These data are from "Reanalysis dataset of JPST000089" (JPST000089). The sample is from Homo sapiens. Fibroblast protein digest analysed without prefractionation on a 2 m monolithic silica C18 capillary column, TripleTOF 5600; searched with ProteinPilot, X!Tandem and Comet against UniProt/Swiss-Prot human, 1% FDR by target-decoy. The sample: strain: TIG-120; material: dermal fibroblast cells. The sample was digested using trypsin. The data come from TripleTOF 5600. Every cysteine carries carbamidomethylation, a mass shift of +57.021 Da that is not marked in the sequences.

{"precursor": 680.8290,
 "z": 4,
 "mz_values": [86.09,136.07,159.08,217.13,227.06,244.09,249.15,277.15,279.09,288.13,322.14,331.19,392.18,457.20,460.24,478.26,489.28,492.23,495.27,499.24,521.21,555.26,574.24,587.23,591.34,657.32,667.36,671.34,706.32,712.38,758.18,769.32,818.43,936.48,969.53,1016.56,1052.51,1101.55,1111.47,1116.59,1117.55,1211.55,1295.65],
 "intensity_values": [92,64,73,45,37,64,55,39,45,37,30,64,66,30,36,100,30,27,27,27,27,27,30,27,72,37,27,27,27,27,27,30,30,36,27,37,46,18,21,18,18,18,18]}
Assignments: 331.19: y3 +PSK, 478.26: y4 +F, 591.34: y5 +L, 936.48: y8 +DET, 277.15: b2 +YI, 392.18: b3 +D
Putative peptide: YIDYLMTWVQDQLDDETLFPSK
Confidence: 90%
Modified residues: none | Calculated mass: 2719.2727 Da | Share of listed intensity explained: 23% | Cleavages seen: 6 of 21 | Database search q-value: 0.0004 | Order not shown by the fragments: Y1-I2, Y4-D14, D15-T17, P20-K22